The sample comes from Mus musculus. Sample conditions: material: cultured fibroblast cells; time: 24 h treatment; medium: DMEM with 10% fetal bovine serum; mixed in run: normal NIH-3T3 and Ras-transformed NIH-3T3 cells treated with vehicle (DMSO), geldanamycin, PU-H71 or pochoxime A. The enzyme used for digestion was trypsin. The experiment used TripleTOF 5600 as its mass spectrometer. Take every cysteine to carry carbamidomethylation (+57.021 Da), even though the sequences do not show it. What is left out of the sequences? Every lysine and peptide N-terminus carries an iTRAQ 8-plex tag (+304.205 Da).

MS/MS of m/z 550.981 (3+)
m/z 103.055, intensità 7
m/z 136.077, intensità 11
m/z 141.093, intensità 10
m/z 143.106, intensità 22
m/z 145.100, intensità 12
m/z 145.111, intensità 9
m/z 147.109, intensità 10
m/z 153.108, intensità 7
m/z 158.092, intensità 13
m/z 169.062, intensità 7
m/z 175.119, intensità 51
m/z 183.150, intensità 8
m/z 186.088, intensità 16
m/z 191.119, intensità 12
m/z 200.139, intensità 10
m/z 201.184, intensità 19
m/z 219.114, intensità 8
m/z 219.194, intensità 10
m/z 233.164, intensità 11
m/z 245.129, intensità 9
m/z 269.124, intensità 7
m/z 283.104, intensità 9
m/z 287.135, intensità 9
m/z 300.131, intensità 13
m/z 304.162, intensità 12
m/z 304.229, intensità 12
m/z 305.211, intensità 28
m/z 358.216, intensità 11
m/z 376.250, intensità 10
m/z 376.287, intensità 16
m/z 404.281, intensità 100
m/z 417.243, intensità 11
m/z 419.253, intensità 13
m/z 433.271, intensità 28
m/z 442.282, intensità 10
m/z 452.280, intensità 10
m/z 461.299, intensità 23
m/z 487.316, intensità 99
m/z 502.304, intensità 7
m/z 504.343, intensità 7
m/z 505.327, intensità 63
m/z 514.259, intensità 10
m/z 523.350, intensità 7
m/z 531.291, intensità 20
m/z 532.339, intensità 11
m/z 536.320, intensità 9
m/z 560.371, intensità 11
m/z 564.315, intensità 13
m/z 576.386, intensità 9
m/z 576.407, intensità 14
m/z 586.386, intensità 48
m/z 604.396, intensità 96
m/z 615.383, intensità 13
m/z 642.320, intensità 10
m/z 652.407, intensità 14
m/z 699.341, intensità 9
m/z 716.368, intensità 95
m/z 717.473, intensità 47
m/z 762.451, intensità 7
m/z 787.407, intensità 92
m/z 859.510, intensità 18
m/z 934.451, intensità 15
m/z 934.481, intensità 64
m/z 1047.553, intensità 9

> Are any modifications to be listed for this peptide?
Nope.

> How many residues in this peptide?
Residues: 12.

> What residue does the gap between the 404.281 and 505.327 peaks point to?
The separation is 101.046, consistent with threonine (T) at residue mass 101.048.

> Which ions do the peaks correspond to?
ion	m/z
y1-NH3	158.092
y1	175.119
GQ internal	186.088
FA-CO internal	191.119
FA internal	219.114
y2-NH3	287.135
GQN internal	300.131
y2	304.162
tag ion	305.211
a1	376.287
b1	404.281
y3	417.243
b2-H2O	487.316
b2	505.327
y4-NH3	514.259
y4	531.291
a3	576.407
b3-H2O	586.386
b3	604.396
y5-NH3	642.320
y6-NH3	699.341
y6	716.368
b4	717.473
y7	787.407
y8	934.481
y9	1047.553

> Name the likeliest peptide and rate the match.
1. VTVLFAGQNIER (very strong, 99%)

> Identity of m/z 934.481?
m/z 934.481 = y8; the last 8 residues (FAGQNIER), charge 1+.

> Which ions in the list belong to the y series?
y1, y2, y3, y4, y6, y7, y8 and y9.